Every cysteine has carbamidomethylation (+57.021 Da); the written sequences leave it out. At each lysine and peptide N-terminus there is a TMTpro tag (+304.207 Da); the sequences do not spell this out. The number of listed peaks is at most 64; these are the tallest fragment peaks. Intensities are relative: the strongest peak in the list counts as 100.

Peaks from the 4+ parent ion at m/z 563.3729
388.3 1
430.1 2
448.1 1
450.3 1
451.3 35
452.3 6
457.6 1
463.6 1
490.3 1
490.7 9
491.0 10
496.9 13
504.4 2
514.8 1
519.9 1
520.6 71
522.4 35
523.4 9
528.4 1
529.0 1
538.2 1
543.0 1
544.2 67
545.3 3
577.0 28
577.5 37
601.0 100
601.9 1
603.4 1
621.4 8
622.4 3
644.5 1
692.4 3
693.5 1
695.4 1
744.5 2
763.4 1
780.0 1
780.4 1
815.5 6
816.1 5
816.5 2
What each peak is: {"451.3": "y(1)", "522.4": "y(2)", "621.4": "y(3)", "692.4": "y(4)", "815.5": "b(11)++", "504.4": "y(2)-H2O", "452.3": "y(1) iso1", "523.4": "y(2) iso1", "622.4": "y(3) iso1", "693.5": "y(4) iso1"}
Proposed peptide: IGKPVAITVAAVAK
Conf.: almost certain, 99%
Formula: C86[13C]21H187N19[15N]6O25 | Precursor error: -1.4 ppm | Bonds covered: 4 of 13 | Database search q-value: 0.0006 | Measured neutral mass: 2249.462 Da | Residues the ladder does not order: I1-A10

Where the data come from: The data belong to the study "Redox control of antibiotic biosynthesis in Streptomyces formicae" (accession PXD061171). Derived from Streptomyces formicae. Sample details: material: whole-cell biomass; medium: SFM agar; time: 5 days growth. Enzymatic digestion was performed using trypsin. Spectra were acquired by CID fragmentation; the instrument was Orbitrap Eclipse. Fragment tolerance: 0.5 m/z.